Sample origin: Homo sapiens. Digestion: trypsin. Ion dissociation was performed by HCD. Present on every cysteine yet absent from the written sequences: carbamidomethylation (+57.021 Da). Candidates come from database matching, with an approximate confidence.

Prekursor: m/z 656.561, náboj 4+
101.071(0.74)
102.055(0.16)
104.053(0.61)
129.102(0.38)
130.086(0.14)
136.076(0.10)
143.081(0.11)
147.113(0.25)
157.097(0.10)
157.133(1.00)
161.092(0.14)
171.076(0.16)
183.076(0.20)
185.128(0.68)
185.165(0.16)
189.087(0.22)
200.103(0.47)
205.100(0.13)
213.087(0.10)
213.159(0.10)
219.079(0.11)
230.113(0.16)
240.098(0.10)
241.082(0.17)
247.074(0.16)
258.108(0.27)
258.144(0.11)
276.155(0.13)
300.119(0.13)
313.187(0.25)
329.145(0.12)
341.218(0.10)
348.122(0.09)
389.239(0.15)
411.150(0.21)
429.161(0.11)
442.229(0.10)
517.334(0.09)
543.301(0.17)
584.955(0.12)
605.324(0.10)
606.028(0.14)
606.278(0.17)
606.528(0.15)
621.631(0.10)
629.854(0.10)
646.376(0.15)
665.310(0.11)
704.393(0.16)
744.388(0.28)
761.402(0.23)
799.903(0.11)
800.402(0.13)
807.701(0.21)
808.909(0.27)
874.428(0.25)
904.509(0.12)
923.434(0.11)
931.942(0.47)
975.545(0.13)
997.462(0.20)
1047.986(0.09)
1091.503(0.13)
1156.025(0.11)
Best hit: LAQESTMDMENDKQQLDEKLEK - confident, 99%
PTMs: none
Calculated monoisotopic mass: 2622.2153 Da
Share of listed intensity explained: 75%
Cleavages seen: 16 of 21
Protein: Myosin-8 (MYH8, P13535)
Organism: Homo sapiens
Interpreted peaks:
101.07  imm(Q)
102.06  imm(E)
104.05  imm(M)
129.10  y1-H2O
130.09  y1-NH3
147.11  y1
157.13  a2
161.09  ST-CO internal
171.08  ST-H2O internal
185.13  b2
189.09  ST internal
200.10  AQ internal
219.08  MD-CO internal
230.11  QE-CO internal
240.10  QE-H2O internal
247.07  MD internal
258.11  QE internal
258.14  y2-H2O
276.16  y2
313.19  b3
329.15  AQE internal
348.12  TMD internal
389.24  y3
442.23  b4
517.33  y4
621.63  y15+++
629.85  y10++
646.38  y5
665.31  y16+++
744.39  y12++
761.40  y6
799.90  y13-H2O++
800.40  y13-NH3++
808.91  y13++
874.43  y14++
923.43  y15-NH3++
931.94  y15++
997.46  y16++
1047.99  y17++
1091.50  y18++
1156.03  y19++